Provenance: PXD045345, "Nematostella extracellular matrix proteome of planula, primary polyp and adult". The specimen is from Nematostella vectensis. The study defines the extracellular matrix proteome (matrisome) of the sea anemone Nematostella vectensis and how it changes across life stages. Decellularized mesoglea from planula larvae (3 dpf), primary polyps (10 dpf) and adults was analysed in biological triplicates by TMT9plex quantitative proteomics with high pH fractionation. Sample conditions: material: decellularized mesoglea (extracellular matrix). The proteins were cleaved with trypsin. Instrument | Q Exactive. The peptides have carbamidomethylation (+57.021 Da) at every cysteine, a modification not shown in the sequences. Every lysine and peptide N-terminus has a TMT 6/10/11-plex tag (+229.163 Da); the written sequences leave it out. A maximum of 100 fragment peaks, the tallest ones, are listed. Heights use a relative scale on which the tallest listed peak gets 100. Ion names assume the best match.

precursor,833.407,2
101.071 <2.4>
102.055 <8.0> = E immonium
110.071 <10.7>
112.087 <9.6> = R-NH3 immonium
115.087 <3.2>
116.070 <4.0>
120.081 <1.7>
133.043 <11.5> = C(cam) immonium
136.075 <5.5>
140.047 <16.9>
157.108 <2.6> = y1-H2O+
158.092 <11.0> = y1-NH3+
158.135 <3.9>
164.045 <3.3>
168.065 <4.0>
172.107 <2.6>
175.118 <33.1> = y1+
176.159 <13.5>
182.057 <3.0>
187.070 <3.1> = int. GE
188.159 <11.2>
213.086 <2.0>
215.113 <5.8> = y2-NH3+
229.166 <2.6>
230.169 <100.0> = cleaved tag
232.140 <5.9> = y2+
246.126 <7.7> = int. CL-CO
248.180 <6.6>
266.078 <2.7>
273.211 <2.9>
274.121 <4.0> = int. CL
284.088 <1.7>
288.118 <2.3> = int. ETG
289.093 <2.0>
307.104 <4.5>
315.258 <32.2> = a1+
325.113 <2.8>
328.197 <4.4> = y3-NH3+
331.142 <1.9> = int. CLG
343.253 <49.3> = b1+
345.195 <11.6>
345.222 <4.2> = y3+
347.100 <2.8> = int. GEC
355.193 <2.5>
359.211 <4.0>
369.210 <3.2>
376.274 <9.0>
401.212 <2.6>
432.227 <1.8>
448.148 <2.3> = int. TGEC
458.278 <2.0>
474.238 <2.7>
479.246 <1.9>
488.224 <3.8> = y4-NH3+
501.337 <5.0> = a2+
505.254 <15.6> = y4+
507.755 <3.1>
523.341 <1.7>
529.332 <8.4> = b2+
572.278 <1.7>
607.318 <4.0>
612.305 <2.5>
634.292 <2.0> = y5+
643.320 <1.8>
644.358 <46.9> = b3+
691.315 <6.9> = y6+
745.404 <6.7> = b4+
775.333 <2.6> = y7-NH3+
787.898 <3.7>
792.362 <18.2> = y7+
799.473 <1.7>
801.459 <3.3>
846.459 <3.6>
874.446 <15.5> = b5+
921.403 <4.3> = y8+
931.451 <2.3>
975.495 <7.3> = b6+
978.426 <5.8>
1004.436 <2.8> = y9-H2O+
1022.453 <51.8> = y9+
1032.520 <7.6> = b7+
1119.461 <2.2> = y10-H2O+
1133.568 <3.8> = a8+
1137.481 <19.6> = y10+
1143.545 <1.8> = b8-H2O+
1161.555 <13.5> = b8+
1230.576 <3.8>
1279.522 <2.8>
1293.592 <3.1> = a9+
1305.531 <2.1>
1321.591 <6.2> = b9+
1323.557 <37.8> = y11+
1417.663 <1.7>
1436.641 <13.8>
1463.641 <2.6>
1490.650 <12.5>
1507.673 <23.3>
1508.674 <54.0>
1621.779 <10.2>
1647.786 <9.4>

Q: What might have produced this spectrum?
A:
#1 LWDTETGECLGR - near certain, 99%